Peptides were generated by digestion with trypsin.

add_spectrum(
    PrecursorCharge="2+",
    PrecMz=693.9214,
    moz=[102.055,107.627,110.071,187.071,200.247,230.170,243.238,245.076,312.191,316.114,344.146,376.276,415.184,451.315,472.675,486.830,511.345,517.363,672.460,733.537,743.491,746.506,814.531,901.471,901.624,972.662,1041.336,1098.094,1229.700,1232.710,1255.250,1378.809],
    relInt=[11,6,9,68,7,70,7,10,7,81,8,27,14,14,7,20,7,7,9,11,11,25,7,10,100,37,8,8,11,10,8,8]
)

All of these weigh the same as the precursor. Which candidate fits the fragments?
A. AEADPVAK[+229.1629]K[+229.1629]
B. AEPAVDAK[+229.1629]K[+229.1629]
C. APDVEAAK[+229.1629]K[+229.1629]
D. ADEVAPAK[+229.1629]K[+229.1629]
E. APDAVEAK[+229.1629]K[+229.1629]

D

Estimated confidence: 99%
Ion assignments: {"376.276": "y1 +K[+229.1629]", "733.537": "y2 +K[+229.1629]", "901.624": "y4 +PA", "451.315": "y4 2+", "972.662": "y5 +A", "486.830": "y5 2+", "187.071": "b2 +AD", "316.114": "b3 +E", "415.184": "b4 +V", "245.076": "internal DE", "344.146": "internal DEV", "102.055": "imm E", "230.170": "cleaved tag"}